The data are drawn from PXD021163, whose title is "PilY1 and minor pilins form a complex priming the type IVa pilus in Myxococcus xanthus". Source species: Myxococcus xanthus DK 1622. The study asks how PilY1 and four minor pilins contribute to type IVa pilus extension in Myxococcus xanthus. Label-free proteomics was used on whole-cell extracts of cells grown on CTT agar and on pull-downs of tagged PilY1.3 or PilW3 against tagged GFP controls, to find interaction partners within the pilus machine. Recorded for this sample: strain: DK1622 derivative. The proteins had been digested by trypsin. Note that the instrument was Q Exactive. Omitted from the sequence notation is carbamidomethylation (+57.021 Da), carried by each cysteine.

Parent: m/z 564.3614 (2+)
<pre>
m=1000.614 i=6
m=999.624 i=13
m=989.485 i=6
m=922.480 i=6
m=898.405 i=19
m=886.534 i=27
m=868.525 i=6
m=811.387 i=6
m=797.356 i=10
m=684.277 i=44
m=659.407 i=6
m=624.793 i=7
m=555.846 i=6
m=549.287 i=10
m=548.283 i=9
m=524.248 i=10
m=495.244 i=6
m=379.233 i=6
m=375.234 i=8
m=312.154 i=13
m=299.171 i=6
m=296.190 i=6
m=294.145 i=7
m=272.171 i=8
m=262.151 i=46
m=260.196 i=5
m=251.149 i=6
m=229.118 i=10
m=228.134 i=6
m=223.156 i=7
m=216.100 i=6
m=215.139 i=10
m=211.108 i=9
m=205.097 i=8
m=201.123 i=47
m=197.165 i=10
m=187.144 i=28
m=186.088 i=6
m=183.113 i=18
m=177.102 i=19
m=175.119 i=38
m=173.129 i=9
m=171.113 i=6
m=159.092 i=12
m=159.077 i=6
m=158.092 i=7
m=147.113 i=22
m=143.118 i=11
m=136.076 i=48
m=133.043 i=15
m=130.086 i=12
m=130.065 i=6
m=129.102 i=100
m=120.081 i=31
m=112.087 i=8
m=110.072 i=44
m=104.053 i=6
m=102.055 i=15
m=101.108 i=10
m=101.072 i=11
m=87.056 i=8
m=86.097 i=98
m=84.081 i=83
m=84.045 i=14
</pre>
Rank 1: KLGGIALNTLK (confidence 0.99)
Modified residues: none | Theoretical neutral mass: 1126.7074 Da | Explained intensity: 36% | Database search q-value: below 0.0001 | Protein match: Phosphoenolpyruvate kinase (MXAN_6823, Q1CXD3) | Residues: 61-71 | Species: Myxococcus xanthus | Measured neutral mass: 1126.708 Da | Residues whose order the peaks leave open: G3-I5, A6-T9
Ion assignments: 129.10 (y1-H2O), 86.10 (imm L/I), 84.08 (imm K-NH3), 886.53 (y9), 147.11 (y1), 999.62 (y10), 130.09 (y1-NH3), 101.11 (a1), 375.23 (b8-H2O²⁺), 87.06 (imm N), 868.53 (b9), 555.85 (precursor-NH3²⁺), 659.41 (y6), 260.20 (y2)